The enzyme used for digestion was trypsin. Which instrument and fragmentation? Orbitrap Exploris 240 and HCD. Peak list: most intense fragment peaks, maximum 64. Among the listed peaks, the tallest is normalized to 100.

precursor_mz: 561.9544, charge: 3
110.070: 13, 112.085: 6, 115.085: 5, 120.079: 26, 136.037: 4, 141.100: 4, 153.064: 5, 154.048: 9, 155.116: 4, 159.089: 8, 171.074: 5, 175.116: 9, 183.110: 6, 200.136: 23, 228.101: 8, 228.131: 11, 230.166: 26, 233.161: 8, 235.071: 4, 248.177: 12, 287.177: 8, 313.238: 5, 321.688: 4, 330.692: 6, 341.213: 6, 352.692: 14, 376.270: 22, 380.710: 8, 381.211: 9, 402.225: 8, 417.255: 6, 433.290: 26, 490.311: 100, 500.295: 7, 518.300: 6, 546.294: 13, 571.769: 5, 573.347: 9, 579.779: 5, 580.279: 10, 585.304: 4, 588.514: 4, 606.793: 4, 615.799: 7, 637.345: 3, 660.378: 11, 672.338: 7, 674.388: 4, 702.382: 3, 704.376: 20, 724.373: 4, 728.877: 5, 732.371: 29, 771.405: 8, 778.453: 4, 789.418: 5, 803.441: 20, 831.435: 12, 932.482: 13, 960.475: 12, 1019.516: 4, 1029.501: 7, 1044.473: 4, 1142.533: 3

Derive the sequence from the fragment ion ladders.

The precursor has m/z 561.9544 and charge 3+, which gives a neutral mass of 1682.841 Da.

Stepping through the y ions from the C-terminus, beginning from water plus a proton (19.018):
y1 376.270: +357.252 = K(+229.16)
y2 433.290: +57.020 = G
y3 490.311: +57.021 = G
y4 637.345: +147.034 = M(+15.99)
y5 724.373: +87.028 = S
Interval from the last y ion to the full peptide (MH+): 959.48 = a stretch of undetermined residues

For the b series, read from the N-terminus and start from a proton (1.007):
b? 417.255: +416.248 = a stretch of undetermined residues
b? 546.294: +129.039 = E
b? 732.371: +186.077 = W
b? 831.435: +99.064 = V
b? 960.475: +129.040 = E

Reading, N- to C-terminus: <416.248>EWVESM[Oxidation]GGK[TMT6plex] (unresolved stretches are given as masses).

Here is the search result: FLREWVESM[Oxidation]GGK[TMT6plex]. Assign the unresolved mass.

Gap 416.248 -> FLR (416.254)
Whole peptide: calculated 1682.865 Da, measured 1682.841.

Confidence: 99%
Matched peaks:
- imm. R-NH3, 112.09
- imm. F, 120.08
- imm. W, 159.09
- whole tag, 230.17
- a2, 233.16
- internal SM[Oxidation], 235.07
- y1, 376.27
- b3, 417.26
- y2, 433.29
- y3, 490.31
- a4, 518.30
- b4, 546.29
- y4-CH4SO, 573.35
- internal LREW, 585.30
- y4, 637.35
- y5-CH4SO, 660.38
- a5, 704.38
- y5, 724.37
- b5, 732.37
- y6-CH4SO, 789.42
- a6, 803.44
- b6, 831.44
- a7, 932.48
- b7, 960.48
- b8-H2O, 1029.50